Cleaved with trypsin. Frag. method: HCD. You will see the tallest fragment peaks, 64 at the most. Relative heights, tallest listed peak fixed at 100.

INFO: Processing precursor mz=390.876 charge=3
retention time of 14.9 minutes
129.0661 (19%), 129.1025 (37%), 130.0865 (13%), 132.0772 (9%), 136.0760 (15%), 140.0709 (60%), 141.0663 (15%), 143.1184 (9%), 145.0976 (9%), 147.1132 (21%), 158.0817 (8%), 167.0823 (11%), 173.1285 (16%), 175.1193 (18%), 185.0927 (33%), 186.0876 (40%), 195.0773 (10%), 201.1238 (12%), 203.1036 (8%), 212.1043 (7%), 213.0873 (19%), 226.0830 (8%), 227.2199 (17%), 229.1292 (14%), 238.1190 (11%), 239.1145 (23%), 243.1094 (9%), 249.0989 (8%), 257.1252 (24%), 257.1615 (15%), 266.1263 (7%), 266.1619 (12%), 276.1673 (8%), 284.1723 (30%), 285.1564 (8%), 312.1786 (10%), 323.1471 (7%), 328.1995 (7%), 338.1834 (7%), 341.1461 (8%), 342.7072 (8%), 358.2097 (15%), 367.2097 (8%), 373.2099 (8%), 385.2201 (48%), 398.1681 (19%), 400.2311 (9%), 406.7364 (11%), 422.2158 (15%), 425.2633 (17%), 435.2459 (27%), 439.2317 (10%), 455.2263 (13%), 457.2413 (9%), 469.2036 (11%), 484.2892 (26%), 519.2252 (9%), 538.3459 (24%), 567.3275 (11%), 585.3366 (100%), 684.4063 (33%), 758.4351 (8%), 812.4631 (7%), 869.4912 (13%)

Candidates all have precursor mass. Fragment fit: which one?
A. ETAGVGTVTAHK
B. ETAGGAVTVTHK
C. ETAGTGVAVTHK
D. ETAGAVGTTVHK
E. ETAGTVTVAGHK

B fits best. Count of matched b and y ions: 6 for A, 11 for B, 8 for C, 8 for D and 6 for E.

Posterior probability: 99%
Peak identities: 129.1025 -> y1-H2O | 130.0865 -> y1-NH3 | 147.1132 -> y1 | 186.0876 -> internal-AGG | 203.1036 -> a2 | 213.0873 -> b2-H2O | 257.1252 -> internal-AGGA | 266.1619 -> y2-H2O | 284.1723 -> y2 | 285.1564 -> internal-GGAV | 338.1834 -> internal-VTH | 341.1461 -> b4-H2O | 342.7072 -> y6++ | 367.2097 -> y3-H2O | 385.2201 -> y3 | 398.1681 -> b5-H2O | 406.7364 -> y8++ | 435.2459 -> y9++ | 439.2317 -> internal-TVTH | 469.2036 -> b6-H2O | 484.2892 -> y4 | 567.3275 -> y5-H2O | 585.3366 -> y5 | 684.4063 -> y6 | 812.4631 -> y8 | 869.4912 -> y9